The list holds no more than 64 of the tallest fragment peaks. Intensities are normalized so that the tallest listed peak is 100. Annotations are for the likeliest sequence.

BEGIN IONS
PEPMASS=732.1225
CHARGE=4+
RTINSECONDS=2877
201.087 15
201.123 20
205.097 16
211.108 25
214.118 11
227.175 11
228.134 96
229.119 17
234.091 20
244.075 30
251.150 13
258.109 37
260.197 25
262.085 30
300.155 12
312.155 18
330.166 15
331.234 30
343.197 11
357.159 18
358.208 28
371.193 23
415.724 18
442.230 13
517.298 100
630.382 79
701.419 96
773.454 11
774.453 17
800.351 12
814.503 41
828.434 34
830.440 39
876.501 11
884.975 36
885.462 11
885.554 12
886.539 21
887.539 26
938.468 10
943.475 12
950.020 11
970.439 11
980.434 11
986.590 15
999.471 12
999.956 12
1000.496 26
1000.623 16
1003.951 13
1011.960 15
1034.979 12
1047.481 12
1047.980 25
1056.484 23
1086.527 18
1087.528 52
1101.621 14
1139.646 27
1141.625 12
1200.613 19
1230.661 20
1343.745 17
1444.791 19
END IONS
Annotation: 260.197 (y2), 331.234 (y3), 517.298 (y5), 630.382 (y6), 701.419 (y7), 814.503 (y8), 986.590 (y10), 1101.621 (y11), 1230.661 (y12), 1343.745 (y13), 1444.791 (y14), 228.134 (b2), 442.230 (b4), 970.439 (b17++), 1056.484 (b19++), 211.108 (b2-NH3), 1011.960 (b18-H2O++), 1047.481 (b19-H2O++), 1047.980 (b19-NH3++), 201.087 (EA internal), 201.123 (DL-CO internal), 214.118 (NV internal), 229.119 (DL internal), 251.150 (LH internal), 258.109 (GEA internal), 300.155 (LGE internal), 371.193 (ALGE internal)
Proposed peptide: INVDGDLHIDDHHTIEDTALALGEALK (confidence 0.99)
Molecular formula: C126H201N35O45 | Monoisotopic mass: 2924.4516 Da | Precursor error: +3.2 ppm | Intensity explained: 54% | Bond coverage: 13 of 26 | Source protein: Histidine biosynthesis bifunctional protein HisB (hisB, B6EJ90) | Residues: 220-246 | Precursor neutral mass: 2924.461 Da

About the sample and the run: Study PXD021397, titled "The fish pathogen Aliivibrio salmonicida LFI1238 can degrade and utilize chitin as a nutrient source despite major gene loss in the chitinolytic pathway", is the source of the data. The specimen is from Aliivibrio salmonicida LFI1238. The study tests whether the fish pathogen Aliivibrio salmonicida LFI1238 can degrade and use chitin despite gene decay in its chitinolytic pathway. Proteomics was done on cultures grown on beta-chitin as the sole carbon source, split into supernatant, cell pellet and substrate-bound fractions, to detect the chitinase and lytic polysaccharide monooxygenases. The digesting enzyme was trypsin. Fragmentation by HCD; spectra measured on Q Exactive.